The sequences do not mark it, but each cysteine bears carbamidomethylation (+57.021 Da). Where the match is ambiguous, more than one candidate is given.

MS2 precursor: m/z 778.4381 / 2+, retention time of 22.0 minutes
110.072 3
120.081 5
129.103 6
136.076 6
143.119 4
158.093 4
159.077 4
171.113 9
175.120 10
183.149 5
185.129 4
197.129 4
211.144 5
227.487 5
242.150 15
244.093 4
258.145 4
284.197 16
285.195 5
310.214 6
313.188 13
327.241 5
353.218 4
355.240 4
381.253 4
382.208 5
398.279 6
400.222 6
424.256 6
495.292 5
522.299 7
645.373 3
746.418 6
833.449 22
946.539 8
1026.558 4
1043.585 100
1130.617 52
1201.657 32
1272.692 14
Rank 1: LGLAASPISTQTLQR (99%)
Calculated mass: 1554.8730 Da
Cleavages seen: 10 of 14
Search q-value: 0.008
Precursor neutral mass: 1554.862 Da
Cleavage: one end was not made by the enzyme
Order taken from the database: L1-G2, Q11-Q14
Fragment ions: 143.119 a2, 158.093 y1-17, 159.077 AS internal, 171.113 b2, 175.120 y1, 183.149 PI-28 internal, 185.129 LA internal, 211.144 PI internal, 242.150 LQ internal, 284.197 b3, 313.188 GLAA internal, 327.241 a4, 355.240 b4, 495.292 b6-18, 522.299 y9(2+), 645.373 y5, 746.418 y6, 833.449 y7, 946.539 y8, 1026.558 y9-17, 1043.585 y9, 1130.617 y10, 1201.657 y11, 1272.692 y12

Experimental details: Proteins were cut into peptides with trypsin. Run on Q Exactive HF, fragmented with HCD.